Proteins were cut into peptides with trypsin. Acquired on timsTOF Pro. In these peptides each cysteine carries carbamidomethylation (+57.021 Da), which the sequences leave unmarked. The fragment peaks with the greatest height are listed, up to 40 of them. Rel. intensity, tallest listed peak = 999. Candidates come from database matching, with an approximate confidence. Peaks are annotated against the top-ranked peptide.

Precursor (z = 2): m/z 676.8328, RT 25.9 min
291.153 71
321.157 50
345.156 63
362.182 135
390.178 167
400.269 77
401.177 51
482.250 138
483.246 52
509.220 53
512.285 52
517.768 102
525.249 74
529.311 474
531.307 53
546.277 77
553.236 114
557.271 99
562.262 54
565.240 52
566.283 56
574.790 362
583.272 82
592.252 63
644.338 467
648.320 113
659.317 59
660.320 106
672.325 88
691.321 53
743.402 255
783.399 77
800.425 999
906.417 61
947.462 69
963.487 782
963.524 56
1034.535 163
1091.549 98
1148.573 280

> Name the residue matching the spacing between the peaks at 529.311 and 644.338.
The two peaks differ by 115.027; this matches aspartate (D), residue mass 115.027.

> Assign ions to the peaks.
362.18 a5, 390.18 b5, 400.27 y3, 401.18 internal-DER, 482.25 y8++, 512.29 y4-NH3, 517.77 y9++, 525.25 a6, 529.31 y4, 546.28 y10++, 553.24 b6, 566.28 y11-NH3++, 574.79 y11++, 592.25 b7-H2O, 644.34 y5, 648.32 y12++, 691.32 b8-H2O, 743.40 y6, 783.40 y7-NH3, 800.43 y7, 963.49 y8, 1034.54 y9, 1091.55 y10, 1148.57 y11

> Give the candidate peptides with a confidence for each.
GFGGAYGVDERPK
Confidence in the match: very high, 99%

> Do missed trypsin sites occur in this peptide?
No.